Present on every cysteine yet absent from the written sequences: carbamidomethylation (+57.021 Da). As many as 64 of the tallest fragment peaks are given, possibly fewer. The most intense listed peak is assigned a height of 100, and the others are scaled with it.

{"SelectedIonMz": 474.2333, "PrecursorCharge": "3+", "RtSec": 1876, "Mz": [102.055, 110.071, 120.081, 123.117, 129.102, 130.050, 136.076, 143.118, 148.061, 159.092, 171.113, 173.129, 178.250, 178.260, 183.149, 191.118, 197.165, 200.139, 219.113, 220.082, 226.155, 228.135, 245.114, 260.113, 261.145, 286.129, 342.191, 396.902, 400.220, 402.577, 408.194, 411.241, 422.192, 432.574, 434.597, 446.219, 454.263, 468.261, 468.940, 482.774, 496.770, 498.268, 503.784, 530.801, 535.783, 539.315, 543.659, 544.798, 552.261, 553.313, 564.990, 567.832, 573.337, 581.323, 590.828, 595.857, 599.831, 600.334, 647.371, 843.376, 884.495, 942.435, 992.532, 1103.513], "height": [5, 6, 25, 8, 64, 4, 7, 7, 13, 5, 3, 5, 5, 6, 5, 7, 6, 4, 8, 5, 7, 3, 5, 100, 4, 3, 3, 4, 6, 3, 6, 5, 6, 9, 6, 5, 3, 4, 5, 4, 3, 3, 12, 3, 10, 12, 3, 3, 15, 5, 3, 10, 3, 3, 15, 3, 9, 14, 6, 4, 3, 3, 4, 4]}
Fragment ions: 102.055 [imm(E)] | 110.071 [imm(H)] | 120.081 [imm(F)] | 130.050 [y1-H2O] | 136.076 [imm(Y)] | 148.061 [y1] | 191.118 [a2] | 219.113 [b2] | 261.145 [y2] | 446.219 [y7^2+] | 552.261 [y9^2+] | 1103.513 [y9]
Shortlist: {"FAVPDYRSSHLE": "good, 90%"}
Mods: none
Elemental formula: C64H93N17O20
Error: -0.1 ppm
Explained intensity: 19%
Order not shown by the fragments: F1-A2, P4-D5, Y6-H10

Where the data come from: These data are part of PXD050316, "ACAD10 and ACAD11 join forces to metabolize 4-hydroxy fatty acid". organism=Homo sapiens. Recorded for this sample: material: cell lysate affinity pull-down; extract: anti-HA pull-down. Cleaved with Glu-C. The peptide ions were fragmented by HCD; the mass spectrometer was Orbitrap Fusion Lumos.